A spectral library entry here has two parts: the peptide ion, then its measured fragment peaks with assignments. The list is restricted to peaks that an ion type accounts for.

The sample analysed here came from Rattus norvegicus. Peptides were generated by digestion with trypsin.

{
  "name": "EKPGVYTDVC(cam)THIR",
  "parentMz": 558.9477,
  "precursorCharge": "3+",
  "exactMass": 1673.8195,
  "mz_array": [127.087, 133.043, 136.076, 155.081, 175.119, 223.156, 226.154, 240.134, 251.151, 254.150, 288.203, 327.203, 343.674, 384.204, 393.208, 417.213, 425.261, 473.235, 526.309, 582.775, 633.288, 686.340, 709.347, 785.408, 890.433, 900.435, 1001.483, 1164.545, 1320.636],
  "intensity_array": [12, 6, 40, 84, 24, 14, 17, 71, 11, 72, 14, 6, 11, 15, 12, 12, 25, 9, 41, 17, 26, 83, 22, 58, 12, 59, 100, 64, 25],
  "annotation": ["PG-CO internal", "imm C(cam)", "imm Y", "PG internal", "y1", "HI-CO internal", "KP internal", "b2-H2O", "HI internal", "PGV internal", "y2", "a3", "y5++", "y6-H2O++", "y6++", "PGVY internal", "y3", "y12+++", "y4", "y9++", "PGVYTD internal", "y5", "y12++", "y6", "b8", "y7", "y8", "y9", "y11"]
}
How sure: confident, 99%

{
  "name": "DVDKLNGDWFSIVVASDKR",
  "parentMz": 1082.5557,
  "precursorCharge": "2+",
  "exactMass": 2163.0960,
  "mz_array": [175.119, 187.108, 244.129, 303.214, 553.298, 571.311, 576.309, 675.381, 774.447, 974.560, 1074.046, 1121.631, 1307.709, 1479.763, 1576.781, 1593.804, 1706.885],
  "intensity_array": [22, 19, 38, 100, 28, 33, 25, 22, 30, 46, 20, 43, 64, 54, 16, 95, 49],
  "annotation": ["y1", "a2", "DK internal", "y2", "b5-H2O", "b5", "y5", "y6", "y7", "y9", "parent-NH3++", "y10", "y11", "y13", "y14-NH3", "y14", "y15"]
}
How sure: confident, 99%